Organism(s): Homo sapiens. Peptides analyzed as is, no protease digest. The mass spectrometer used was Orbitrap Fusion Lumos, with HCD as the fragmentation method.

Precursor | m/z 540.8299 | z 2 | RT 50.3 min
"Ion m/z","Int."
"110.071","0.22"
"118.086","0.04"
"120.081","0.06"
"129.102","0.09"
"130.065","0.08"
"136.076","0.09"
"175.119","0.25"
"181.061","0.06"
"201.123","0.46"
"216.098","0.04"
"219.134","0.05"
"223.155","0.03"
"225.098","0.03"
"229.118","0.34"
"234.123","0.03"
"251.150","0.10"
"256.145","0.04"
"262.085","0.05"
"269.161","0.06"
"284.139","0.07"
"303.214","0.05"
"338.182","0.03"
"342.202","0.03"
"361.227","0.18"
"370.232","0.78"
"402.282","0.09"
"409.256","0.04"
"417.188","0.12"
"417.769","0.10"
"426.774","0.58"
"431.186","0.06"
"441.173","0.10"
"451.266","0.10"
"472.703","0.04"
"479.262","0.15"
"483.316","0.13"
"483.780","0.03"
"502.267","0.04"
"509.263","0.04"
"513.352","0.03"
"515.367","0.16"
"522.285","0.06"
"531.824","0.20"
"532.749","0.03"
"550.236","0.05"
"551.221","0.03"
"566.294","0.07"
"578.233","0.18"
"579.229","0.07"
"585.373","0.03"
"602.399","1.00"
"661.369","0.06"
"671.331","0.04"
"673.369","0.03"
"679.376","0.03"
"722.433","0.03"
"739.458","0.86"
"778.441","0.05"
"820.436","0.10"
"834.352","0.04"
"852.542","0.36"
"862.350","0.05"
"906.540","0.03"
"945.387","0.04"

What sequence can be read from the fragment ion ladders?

The precursor m/z of 540.8299 at charge 2+ translates to a neutral mass of 1079.645 Da.

y series, C-terminal end first, starting from the mass of water plus a proton (19.018):
y1 175.119: +156.101 = R
y2 303.214: +128.095 = K
y3 402.282: +99.068 = V
y4 515.367: +113.085 = L/I
y5 602.399: +87.032 = S
y6 739.458: +137.059 = H
y7 852.542: +113.084 = L/I
Beyond the last y ion, up to the whole peptide (MH+): 228.11 = possibly D + L/I, or E + V, or M + P

The b ladder begins at 1.007 (a proton) and is read from the N-terminus:
b2 229.118: +228.111 = possibly D + L/I, or E + V, or M + P
b3 342.202: +113.084 = L/I
b4 479.262: +137.060 = H
b5 566.294: +87.032 = S
b6 679.376: +113.082 = L/I
b7 778.441: +99.065 = V
b8 906.540: +128.099 = K
Interval from the last b ion to the full peptide (MH+ less H2O): 156.10 = R

Combined: (228.111 Da)LHSLVKR. These steps give only the mass of each gap. L = Leu or Ile.

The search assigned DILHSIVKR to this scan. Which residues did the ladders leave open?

228.111 Da is DI, whose residues add up to 228.111.
Peptide mass: 1079.645 Da (calculated).

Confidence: confident
Ions assigned: 110.071 is Imm-H, 175.119 is y1, 201.123 is a2, 223.155 is LH-CO internal, 225.098 is HS internal, 229.118 is b2, 251.150 is LH internal, 303.214 is y2, 338.182 is LHS internal, 342.202 is b3, 361.227 is y6-H2O^2+, 370.232 is y6^2+, 402.282 is y3, 417.769 is y7-H2O^2+, 426.774 is y7^2+, 451.266 is a4, 479.262 is b4, 483.316 is y8^2+, 515.367 is y4, 531.824 is parent-H2O^2+, 566.294 is b5, 585.373 is y5-NH3, 602.399 is y5, 661.369 is b6-H2O, 679.376 is b6, 722.433 is y6-NH3, 739.458 is y6, 778.441 is b7, 852.542 is y7, 906.540 is b8